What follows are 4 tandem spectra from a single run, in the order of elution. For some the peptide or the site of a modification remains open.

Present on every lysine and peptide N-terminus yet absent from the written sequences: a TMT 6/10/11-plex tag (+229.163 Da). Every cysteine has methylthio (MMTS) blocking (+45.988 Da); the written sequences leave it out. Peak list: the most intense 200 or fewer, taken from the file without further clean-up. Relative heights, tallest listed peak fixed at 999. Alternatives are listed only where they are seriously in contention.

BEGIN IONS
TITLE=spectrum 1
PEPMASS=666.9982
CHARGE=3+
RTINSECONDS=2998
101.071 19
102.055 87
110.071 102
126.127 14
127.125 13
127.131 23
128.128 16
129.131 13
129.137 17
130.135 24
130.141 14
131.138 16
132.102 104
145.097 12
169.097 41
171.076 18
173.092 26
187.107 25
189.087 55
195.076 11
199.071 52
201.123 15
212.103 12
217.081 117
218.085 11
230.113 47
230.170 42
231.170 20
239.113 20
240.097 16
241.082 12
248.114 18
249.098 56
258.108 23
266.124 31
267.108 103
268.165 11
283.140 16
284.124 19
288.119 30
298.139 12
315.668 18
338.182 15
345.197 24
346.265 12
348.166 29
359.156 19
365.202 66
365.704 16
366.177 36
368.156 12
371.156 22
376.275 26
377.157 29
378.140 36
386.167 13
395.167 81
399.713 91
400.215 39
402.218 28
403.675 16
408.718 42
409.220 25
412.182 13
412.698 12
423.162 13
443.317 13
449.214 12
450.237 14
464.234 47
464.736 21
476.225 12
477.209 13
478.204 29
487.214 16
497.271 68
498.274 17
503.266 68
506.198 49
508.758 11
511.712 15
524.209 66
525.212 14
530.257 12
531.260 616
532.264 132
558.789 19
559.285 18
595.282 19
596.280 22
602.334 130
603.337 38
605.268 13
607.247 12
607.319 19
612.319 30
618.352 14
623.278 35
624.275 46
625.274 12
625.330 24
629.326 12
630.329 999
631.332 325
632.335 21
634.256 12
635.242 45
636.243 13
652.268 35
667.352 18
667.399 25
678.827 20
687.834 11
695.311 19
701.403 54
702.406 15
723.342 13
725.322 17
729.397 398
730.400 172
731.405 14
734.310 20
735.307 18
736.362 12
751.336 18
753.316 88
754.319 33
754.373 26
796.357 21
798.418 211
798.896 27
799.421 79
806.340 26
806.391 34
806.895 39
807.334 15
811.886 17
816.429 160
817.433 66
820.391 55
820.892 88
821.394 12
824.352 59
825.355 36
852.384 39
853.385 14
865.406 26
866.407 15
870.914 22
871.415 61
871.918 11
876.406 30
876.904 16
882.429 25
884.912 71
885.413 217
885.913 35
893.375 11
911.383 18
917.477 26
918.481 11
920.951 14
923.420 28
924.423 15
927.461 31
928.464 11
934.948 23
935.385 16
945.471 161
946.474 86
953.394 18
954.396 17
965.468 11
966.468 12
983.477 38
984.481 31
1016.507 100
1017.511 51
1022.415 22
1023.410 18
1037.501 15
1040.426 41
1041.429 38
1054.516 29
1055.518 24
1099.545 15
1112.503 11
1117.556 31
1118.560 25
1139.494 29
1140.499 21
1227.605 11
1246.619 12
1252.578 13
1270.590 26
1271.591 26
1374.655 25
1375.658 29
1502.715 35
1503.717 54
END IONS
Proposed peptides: {"DGEVVSEATQQ(+0.98)QHEVL": "secure"}
Formula: C81[13C]4H136N21[15N]O33 | Share of listed intensity explained: 72% | Backbone bonds with an ion: 15 of 15 | Organism: Mus musculus
Fragment ions: 132.102 (y1 +L); 231.170 (y2 +V); 497.271 (y4 +HE); 625.330 (y5 +Q); 754.373 (y6 +Q(+0.98)); 882.429 (y7 +Q); 983.477 (y8 +T); 1054.516 (y9 +A); 1270.590 (y11 +SE); 345.197 (b1 +D); 402.218 (b2 +G); 531.260 (b3 +E); 630.329 (b4 +V); 729.397 (b5 +V); 816.429 (b6 +S); 945.471 (b7 +E); 1016.507 (b8 +A); 1117.556 (b9 +T); 1374.655 (b11 +QQ(+0.98)); 1502.715 (b12 +Q); 820.391 (b13^2+ +H); 884.912 (b14^2+ +E); 607.319 (y5-18); 736.362 (y6-18); 865.406 (y7-17); 965.468 (y8-18); 1252.578 (y11-18); 612.319 (b4-18); 798.418 (b6-18); 927.461 (b7-18); 1099.545 (b9-18); 1227.605 (b10-18); 876.406 (b14-17^2+); 503.266 (a3); 602.334 (a4); 701.403 (a5); 917.477 (a7); 145.097 (int(AT-28)); 169.097 (int(VS-18)); 173.092 (int(AT)); 187.107 (int(VS)); 189.087 (int(SE-28)); 199.071 (int(SE-18)); 212.103 (int(TQ-18)); 217.081 (int(SE)); 230.113 (int(TQ)); 239.113 (int(HE-28)); 249.098 (int(HE-18)); 258.108 (int(QQ(+0.98))); 266.124 (int(QH)); 267.108 (int(HE)); 288.119 (int(SEA)); 348.166 (int(HEV-18)); 359.156 (int(TQQ(+0.98))); 366.177 (int(HEV)); 386.167 (int(QQ(+0.98)Q)); 395.167 (int(Q(+0.98)QH)); 487.214 (int(TQQ(+0.98)Q)); 524.209 (int(Q(+0.98)QHE)); 101.071 (imm Q); 102.055 (imm E); 110.071 (imm H); 230.170 (intact tag); 126.127 (tag reporter); 127.125 (tag reporter); 127.131 (tag reporter); 128.128 (tag reporter); 129.131 (tag reporter); 129.137 (tag reporter); 130.135 (tag reporter); 130.141 (tag reporter); 131.138 (tag reporter); 218.085 (int(SE) 13C); 498.274 (y4 13C); 525.212 (int(Q(+0.98)QHE) 13C); 532.264 (b3 13C); 603.337 (a4 13C); 631.332 (b4 13C); 632.335 (b4 13C2); 702.406 (a5 13C); 730.400 (b5 13C); 731.405 (b5 13C2); 799.421 (b6-18 13C); 817.433 (b6 13C); 820.892 (b13^2+ 13C); 821.394 (b13^2+ 13C2); 866.407 (y7-17 13C); 876.904 (b14-17^2+ 13C); 918.481 (a7 13C); 928.464 (b7-18 13C); 946.474 (b7 13C); 966.468 (y8-18 13C); 984.481 (y8 13C); 1017.511 (b8 13C); 1055.518 (y9 13C); 1118.560 (b9 13C); 1271.591 (y11 13C); 1375.658 (b11 13C); 1503.717 (b12 13C)

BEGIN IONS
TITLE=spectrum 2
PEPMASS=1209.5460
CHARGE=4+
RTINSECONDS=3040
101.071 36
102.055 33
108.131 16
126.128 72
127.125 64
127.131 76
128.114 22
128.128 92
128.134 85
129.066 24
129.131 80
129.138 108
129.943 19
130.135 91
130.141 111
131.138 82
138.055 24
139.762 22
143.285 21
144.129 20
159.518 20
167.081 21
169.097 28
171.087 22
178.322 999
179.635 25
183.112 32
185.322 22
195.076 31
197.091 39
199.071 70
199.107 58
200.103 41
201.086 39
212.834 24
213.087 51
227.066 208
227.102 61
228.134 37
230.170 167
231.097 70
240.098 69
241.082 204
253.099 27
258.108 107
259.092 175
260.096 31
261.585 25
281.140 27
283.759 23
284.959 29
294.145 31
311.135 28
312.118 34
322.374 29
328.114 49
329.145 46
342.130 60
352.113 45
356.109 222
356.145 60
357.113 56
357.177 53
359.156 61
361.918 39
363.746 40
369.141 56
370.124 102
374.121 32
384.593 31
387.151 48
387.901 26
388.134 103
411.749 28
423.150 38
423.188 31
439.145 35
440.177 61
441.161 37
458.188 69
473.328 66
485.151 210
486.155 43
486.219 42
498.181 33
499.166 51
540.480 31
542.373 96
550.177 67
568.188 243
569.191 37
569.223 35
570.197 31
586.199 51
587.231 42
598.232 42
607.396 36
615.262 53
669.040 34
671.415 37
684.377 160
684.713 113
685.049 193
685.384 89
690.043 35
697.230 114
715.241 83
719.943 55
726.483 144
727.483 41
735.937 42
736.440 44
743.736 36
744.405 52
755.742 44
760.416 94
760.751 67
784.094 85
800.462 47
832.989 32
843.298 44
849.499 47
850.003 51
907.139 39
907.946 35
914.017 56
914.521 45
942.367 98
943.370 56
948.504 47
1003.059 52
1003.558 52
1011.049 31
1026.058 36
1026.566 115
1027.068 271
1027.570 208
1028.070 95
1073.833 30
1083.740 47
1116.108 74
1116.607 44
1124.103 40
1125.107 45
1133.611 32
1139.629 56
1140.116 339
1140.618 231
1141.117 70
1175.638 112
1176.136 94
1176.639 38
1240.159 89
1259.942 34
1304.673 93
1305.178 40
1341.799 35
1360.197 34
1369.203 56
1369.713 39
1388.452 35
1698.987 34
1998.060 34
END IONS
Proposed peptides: {"SDEET(+79.97)EQVEEQYEEEEEAQEEEEVQEEEKPRPK isolated at M+1": "outside chance", "SDEETEQVEEQY(+79.97)EEEEEAQEEEEVQEEEKPRPK isolated at M+1": "outside chance", "S(+79.97)DEETEQVEEQYEEEEEAQEEEEVQEEEKPRPK isolated at M+1": "outside chance"}
Fragment ions (best match): 473.328 (y2 +PK); 726.483 (y4 +PR); 363.746 (y4^2+); 1083.740 (y5 +K); 542.373 (y5^2+); 361.918 (y5^3+); 671.415 (y7^2+ +EE); 735.937 (y8^2+ +E); 849.499 (y10^2+ +VQ); 914.017 (y11^2+ +E); 101.071 (imm Q); 102.055 (imm E); 230.170 (intact tag); 126.128 (tag reporter); 127.125 (tag reporter); 127.131 (tag reporter); 128.128 (tag reporter); 128.134 (tag reporter); 129.131 (tag reporter); 129.138 (tag reporter); 130.135 (tag reporter); 130.141 (tag reporter); 131.138 (tag reporter); 727.483 (y4 13C); 736.440 (y8^2+ 13C); 850.003 (y10^2+ 13C); 914.521 (y11^2+ 13C)

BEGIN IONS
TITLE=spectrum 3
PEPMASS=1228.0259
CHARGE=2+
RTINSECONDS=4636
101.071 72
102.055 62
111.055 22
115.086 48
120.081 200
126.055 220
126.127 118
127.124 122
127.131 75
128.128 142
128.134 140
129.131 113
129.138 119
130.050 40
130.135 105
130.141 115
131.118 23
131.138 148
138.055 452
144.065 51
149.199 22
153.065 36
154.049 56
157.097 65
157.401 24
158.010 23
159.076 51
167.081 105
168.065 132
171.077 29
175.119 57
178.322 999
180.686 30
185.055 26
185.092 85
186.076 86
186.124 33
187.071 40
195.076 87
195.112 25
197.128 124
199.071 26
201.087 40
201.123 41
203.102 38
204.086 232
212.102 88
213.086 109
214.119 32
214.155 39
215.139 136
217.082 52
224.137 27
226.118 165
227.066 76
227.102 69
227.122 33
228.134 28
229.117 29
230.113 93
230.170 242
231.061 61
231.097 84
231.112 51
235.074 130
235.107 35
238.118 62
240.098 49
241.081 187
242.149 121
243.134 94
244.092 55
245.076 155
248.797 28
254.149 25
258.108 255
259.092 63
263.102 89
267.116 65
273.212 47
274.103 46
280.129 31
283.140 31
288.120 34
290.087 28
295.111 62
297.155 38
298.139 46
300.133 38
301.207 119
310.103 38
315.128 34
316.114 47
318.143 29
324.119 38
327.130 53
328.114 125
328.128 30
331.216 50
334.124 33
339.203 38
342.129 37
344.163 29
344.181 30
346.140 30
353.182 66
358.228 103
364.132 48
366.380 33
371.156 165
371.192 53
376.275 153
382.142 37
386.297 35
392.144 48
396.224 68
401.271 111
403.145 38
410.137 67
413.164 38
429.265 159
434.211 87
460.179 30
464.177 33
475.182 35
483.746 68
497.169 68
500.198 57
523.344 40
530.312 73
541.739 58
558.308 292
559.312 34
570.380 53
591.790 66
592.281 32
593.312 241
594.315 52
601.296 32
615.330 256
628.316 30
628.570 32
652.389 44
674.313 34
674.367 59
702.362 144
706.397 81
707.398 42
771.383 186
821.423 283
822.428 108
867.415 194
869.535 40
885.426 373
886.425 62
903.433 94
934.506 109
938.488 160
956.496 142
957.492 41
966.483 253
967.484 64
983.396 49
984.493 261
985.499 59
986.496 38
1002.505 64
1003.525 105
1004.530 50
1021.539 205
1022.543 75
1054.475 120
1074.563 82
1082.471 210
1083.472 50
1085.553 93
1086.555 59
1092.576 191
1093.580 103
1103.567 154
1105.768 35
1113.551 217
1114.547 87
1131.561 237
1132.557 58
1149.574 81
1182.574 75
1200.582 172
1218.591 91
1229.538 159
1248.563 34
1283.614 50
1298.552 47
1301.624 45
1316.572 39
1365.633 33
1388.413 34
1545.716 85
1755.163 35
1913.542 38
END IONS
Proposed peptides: {"AGAEGSS(+79.97)NVFSMFDQTQIQE": "probable"}
Formula: C98[13C]4H157N25[15N]O40PS | Share of listed intensity explained: 31% | Backbone bonds with an ion: 9 of 19 | Organism: Mus musculus
Fragment ions: 301.207 (b1 +A); 358.228 (b2 +G); 429.265 (b3 +A); 558.308 (b4 +E); 615.330 (b5 +G); 702.362 (b6 +S); 983.396 (b8 +S(+79.97)N); 1082.471 (b9 +V); 1316.572 (b11 +FS); 130.050 (y1-18); 258.108 (y2-18); 259.092 (y2-17); 371.192 (y3-18); 771.383 (b7-98); 885.426 (b8-98); 984.493 (b9-98); 1131.561 (b10-98); 1218.591 (b11-98); 1298.552 (b11-18); 273.212 (a1); 401.271 (a3); 530.312 (a4); 674.367 (a6); 1054.475 (a9); 274.103 (int(EGS)); 315.128 (int(GAEG)); 101.071 (imm Q); 102.055 (imm E); 120.081 (imm F); 230.170 (intact tag); 126.127 (tag reporter); 127.124 (tag reporter); 127.131 (tag reporter); 128.128 (tag reporter); 128.134 (tag reporter); 129.131 (tag reporter); 129.138 (tag reporter); 130.135 (tag reporter); 130.141 (tag reporter); 131.138 (tag reporter); 559.312 (b4 13C); 886.425 (b8-98 13C); 985.499 (b9-98 13C); 986.496 (b9-98 13C2); 1083.472 (b9 13C); 1132.557 (b10-98 13C)

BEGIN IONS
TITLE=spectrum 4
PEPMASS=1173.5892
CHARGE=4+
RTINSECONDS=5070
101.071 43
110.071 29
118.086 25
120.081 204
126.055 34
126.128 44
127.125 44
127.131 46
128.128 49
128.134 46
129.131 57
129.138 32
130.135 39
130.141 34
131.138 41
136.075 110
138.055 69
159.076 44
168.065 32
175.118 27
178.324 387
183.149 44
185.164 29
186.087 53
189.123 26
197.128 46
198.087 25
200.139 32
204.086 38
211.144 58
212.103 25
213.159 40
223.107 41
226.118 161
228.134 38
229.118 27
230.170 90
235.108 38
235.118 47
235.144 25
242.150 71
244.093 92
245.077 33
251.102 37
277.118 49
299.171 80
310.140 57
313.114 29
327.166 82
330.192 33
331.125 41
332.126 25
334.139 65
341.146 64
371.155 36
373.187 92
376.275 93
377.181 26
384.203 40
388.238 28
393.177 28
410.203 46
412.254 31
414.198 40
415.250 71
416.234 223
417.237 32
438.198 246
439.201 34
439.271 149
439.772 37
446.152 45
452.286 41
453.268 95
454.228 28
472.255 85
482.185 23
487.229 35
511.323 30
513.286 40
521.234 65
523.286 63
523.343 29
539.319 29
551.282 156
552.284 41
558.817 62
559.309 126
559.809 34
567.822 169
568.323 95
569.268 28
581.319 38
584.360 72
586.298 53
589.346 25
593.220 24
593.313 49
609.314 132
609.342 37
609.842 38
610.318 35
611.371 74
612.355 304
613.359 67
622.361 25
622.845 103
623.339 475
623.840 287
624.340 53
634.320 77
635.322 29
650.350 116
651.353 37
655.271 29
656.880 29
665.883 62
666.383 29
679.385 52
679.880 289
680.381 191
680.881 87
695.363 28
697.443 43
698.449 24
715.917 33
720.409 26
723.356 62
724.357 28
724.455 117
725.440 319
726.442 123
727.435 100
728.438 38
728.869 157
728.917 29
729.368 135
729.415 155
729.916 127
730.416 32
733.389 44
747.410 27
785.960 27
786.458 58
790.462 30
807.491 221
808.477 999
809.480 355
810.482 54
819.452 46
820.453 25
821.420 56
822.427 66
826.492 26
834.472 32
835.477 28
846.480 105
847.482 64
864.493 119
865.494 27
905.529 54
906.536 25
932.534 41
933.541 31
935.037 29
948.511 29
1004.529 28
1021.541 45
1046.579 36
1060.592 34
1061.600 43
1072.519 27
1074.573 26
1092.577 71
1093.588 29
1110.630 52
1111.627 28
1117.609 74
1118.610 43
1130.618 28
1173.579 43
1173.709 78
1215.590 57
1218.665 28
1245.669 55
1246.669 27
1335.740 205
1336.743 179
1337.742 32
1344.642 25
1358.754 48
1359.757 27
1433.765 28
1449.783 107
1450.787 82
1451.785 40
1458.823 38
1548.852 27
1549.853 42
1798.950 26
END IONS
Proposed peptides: {"GQPVLTPPDQLVIANIDQSDFEGFSY(+79.97)VNPQFVHPILQSAV isolated at M+2": "outside chance", "GQPVLTPPDQLVIANIDQSDFEGFS(+79.97)YVNPQFVHPILQSAV isolated at M+2": "outside chance", "GQ(+0.98)PVLTPPDQLVIANIDQS(+79.97)DFEGFSYVNPQFVHPILQSAV isolated at M+1": "outside chance"}
Fragment ions (best match): 118.086 (y1 +V); 189.123 (y2 +A); 727.435 (y7); 864.493 (y8 +H); 1110.630 (y10 +FV); 1335.740 (y12 +PQ); 1449.783 (y13 +N); 1548.852 (y14 +V); 415.250 (b2 +GQ); 611.371 (b4 +PV); 724.455 (b5 +L); 846.480 (y8-18); 807.491 (b6-18); 808.477 (b6-17); 905.529 (b7-17); 1117.609 (b9-17); 1245.669 (b10-17); 1358.754 (b11-17); 299.171 (int(IAN)); 310.140 (int(PPD)); 313.114 (int(DQS-18)); 331.125 (int(DQS)); 334.139 (int(FEG)); 341.146 (int(PDQ)); 373.187 (int(PQF)); 384.203 (int(FVH)); 412.254 (int(IANI)); 414.198 (int(ANID)); 438.198 (int(PPDQ)); 446.152 (int(DQSD)); 452.286 (int(PILQ)); 454.228 (int(PDQL)); 472.255 (int(PQFV)); 487.229 (int(NPQF)); 539.319 (int(PILQS)); 551.282 (int(PPDQL)); 609.314 (int(PQFVH)); 650.350 (int(PPDQLV)); 666.383 (int(PDQLVI)); 101.071 (imm Q); 110.071 (imm H); 120.081 (imm F); 136.075 (imm Y); 230.170 (intact tag); 126.128 (tag reporter); 127.125 (tag reporter); 127.131 (tag reporter); 128.128 (tag reporter); 128.134 (tag reporter); 129.131 (tag reporter); 129.138 (tag reporter); 130.135 (tag reporter); 130.141 (tag reporter); 131.138 (tag reporter); 439.201 (int(PPDQ) 13C); 552.284 (int(PPDQL) 13C); 610.318 (int(PQFVH) 13C); 651.353 (int(PPDQLV) 13C); 728.438 (y7 13C); 809.480 (b6-17 13C); 810.482 (b6-17 13C2); 847.482 (y8-18 13C); 865.494 (y8 13C); 906.536 (b7-17 13C); 1111.627 (y10 13C); 1118.610 (b9-17 13C); 1246.669 (b10-17 13C); 1336.743 (y12 13C); 1337.742 (y12 13C2); 1359.757 (b11-17 13C); 1450.787 (y13 13C); 1451.785 (y13 13C2); 1549.853 (y14 13C)

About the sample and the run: organism=Mus musculus. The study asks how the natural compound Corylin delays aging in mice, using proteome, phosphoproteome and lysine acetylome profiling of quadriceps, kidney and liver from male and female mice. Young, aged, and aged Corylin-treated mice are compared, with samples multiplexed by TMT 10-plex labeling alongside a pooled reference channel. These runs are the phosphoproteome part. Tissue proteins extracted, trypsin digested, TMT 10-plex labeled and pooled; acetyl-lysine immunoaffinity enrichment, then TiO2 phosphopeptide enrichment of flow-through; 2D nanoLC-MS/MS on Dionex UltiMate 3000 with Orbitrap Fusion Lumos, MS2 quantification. Proteins were subjected to digestion with trypsin. Note that the instrument was Orbitrap Fusion Lumos.